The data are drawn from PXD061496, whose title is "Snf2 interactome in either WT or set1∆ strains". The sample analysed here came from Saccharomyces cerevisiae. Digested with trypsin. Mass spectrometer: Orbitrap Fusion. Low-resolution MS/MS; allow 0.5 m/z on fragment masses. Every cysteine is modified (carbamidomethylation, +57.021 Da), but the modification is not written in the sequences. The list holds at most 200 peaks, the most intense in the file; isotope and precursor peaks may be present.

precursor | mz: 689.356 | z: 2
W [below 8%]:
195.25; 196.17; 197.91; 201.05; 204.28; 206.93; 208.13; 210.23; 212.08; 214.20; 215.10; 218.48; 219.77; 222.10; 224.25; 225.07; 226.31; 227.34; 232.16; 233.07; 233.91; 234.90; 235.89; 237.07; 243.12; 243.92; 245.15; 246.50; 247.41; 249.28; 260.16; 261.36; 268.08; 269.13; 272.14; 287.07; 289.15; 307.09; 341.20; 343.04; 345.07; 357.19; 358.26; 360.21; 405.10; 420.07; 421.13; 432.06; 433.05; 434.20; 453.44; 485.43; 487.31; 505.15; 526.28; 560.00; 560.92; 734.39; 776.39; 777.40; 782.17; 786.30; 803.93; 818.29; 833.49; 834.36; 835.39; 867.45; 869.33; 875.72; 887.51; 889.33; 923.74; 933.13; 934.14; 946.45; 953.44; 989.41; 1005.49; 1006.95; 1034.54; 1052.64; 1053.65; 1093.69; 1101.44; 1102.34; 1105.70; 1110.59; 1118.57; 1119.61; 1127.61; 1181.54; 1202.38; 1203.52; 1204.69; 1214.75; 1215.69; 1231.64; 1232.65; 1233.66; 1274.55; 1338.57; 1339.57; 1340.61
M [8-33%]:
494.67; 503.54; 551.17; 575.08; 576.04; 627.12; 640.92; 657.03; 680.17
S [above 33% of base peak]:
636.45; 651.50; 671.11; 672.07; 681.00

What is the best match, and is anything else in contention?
{"QRFQGCNNLIK": "near certain"}

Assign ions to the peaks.
* 487.31 = y4
* 818.29 = y7
* 1093.69 = y9
* 432.06 = b3
* 1005.49 = b8
* 503.54 = b8(2+)
* 1118.57 = b9
* 1231.64 = b10
* 1203.52 = a10
* 494.67 = b8-NH3(2+) or b8-H2O(2+)
* 551.17 = b9-NH3(2+) or b9-H2O(2+)
* 680.17 = parent-H2O(2+)
* 1119.61 = b9 iso1

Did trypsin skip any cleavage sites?
Missed sites: 1, after R2.